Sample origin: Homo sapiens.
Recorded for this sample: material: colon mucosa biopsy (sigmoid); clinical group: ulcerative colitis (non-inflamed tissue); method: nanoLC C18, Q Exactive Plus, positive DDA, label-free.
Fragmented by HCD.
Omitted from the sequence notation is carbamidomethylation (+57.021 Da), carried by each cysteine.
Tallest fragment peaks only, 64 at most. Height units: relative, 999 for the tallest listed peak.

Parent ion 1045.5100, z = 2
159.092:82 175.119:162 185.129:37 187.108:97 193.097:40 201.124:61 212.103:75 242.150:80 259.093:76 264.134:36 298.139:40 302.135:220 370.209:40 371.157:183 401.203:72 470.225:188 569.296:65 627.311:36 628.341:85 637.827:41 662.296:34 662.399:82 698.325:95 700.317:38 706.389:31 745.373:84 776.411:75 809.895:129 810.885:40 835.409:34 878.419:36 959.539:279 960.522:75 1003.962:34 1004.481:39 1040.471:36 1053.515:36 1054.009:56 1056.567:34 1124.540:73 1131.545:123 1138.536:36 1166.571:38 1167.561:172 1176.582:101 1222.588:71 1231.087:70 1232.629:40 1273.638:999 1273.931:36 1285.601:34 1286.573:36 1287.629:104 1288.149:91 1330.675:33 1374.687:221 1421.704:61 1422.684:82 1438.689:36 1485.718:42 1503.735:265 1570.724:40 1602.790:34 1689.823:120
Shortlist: {"SDVVSVETPGCPAEFLNIR": "90%"}
Mods: only the fixed ones | Chemical formula: C90H144N24O31S | Theoretical neutral mass: 2089.0150 Da | Precursor error: -4.6 ppm | Explained intensity: 50% | Bonds covered: 10 of 18 | Protein's organism: Homo sapiens | Stretches of unproven order: S1-V3, G10-C11, P12-E14, F15-I18
Fragment matches: {"y1": 175.119, "y5": 662.399, "y8": 959.539, "y10": 1176.582, "y11": 1273.638, "y12": 1374.687, "y13": 1503.735, "y14": 1602.790, "y15": 1689.823, "b3": 302.135, "b4": 401.203, "y13-H2O": 1485.718, "b5-H2O": 470.225, "b6-H2O": 569.296, "internal VS": 187.108, "internal PAE": 298.139}